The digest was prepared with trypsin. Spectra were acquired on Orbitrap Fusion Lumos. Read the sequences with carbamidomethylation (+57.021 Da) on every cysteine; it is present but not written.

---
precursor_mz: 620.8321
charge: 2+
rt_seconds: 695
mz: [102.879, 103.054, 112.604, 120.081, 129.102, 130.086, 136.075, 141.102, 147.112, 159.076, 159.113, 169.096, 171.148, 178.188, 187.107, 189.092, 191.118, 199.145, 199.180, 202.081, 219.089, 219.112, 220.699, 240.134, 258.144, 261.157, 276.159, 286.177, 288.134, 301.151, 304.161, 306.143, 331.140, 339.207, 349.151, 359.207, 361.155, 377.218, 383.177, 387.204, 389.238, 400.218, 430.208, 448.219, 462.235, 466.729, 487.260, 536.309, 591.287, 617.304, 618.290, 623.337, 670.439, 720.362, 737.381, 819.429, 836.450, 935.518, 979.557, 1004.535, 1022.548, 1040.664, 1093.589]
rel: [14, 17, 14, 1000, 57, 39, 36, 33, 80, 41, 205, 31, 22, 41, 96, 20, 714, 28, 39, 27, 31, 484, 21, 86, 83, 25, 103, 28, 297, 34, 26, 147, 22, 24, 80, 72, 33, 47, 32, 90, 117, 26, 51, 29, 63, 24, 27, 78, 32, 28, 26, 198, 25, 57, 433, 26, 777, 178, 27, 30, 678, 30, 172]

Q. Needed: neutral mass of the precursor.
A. Taking the proton mass 1.00728 off the m/z and then multiplying by 2 gives 1239.650 Da.

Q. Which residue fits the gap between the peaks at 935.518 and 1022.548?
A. With a residue mass of 87.032, serine (S) matches the gap of 87.030.

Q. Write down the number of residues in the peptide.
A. 11 amino acid residues.

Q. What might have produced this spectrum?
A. FASVVNSFIEK 99%

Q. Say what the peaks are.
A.
| m/z | ion |
|---|---|
| 147.112 | y1+ |
| 389.238 | y3+ |
| 536.309 | y4+ |
| 623.337 | y5+ |
| 737.381 | y6+ |
| 836.450 | y7+ |
| 935.518 | y8+ |
| 1022.548 | y9+ |
| 1093.589 | y10+ |
| 219.112 | b2+ |
| 306.143 | b3+ |
| 129.102 | y1-H2O+ |
| 130.086 | y1-NH3+ |
| 258.144 | y2-H2O+ |
| 819.429 | y7-NH3+ |
| 1004.535 | y9-H2O+ |
| 288.134 | b3-H2O+ |
| 387.204 | b4-H2O+ |
| 191.118 | a2+ |
| 159.076 | int(AS) |
| 159.113 | int(SV-CO) |
| 169.096 | int(SV-H2O) |
| 171.148 | int(VV-CO) |
| 187.107 | int(SV) |
| 199.145 | int(VV) |
| 202.081 | int(NS) |
| 261.157 | int(FI) |
| 286.177 | int(SVV) |
| 301.151 | int(VNS) |
| 331.140 | int(NSF-H2O) |
| 349.151 | int(NSF) |
| 400.218 | int(SVVN) |
| 448.219 | int(VNSF) |
| 462.235 | int(NSFI) |
| 120.081 | F immonium |

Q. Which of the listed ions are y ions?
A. y1, y3, y4, y5, y6, y7, y8, y9 and y10.

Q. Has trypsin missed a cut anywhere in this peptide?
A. It has none.

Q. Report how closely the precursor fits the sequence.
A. The error is -0.2 ppm relative to the theoretical m/z of 620.8322.

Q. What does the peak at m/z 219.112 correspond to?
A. m/z 219.112 corresponds to b2+, i.e. the first 2 residues (FA), charge 1+.